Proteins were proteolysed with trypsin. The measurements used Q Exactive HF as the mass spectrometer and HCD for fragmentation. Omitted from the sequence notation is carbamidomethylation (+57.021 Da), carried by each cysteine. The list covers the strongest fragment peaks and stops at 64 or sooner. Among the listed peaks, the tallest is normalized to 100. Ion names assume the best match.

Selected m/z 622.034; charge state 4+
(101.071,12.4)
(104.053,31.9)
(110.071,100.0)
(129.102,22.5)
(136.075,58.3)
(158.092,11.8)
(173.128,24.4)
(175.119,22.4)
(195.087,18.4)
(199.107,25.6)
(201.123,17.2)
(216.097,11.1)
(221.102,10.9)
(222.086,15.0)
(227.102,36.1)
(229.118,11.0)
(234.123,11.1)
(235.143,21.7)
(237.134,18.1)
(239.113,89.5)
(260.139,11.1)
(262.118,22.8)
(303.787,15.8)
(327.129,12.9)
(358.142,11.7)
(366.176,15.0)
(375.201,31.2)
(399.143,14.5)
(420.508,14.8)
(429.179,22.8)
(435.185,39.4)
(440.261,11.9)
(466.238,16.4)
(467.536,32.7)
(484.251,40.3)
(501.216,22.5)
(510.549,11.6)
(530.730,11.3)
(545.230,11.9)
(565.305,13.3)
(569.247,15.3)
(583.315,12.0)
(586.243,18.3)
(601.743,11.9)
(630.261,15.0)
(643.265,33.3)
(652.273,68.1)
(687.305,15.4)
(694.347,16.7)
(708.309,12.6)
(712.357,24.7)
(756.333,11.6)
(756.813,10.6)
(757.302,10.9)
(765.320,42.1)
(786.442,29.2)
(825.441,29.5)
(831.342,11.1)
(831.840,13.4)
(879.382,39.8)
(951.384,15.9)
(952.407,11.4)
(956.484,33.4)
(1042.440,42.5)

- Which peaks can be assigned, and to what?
  484.25: y4+
583.32: y5+
712.36: y6+
825.44: y7+
956.48: y8+
239.11: b2+
399.14: b3+
569.25: b5+
951.38: b8+
652.27: b11++
435.19: b11+++
467.54: b12+++
765.32: b13++
510.55: b13+++
229.12: y2-NH3+
466.24: y4-H2O+
565.31: y5-H2O+
694.35: y6-H2O+
221.10: b2-H2O+
586.24: b10-H2O++
643.27: b11-H2O++
756.81: b13-NH3++
199.11: internal-PE-CO
216.10: internal-TN
227.10: internal-PE
237.13: internal-VH
358.14: internal-PEM
366.18: internal-EVH
101.07: imm(Q)
104.05: imm(M)
110.07: imm(H)

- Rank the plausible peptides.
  {"THCGIHNMHTNPEMLEVHTQV": 0.99}

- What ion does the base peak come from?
  At m/z 110.071: imm(H), corresponding to the immonium ion of histidine.

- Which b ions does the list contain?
  b2, b3, b5, b8, b11, b12 and b13.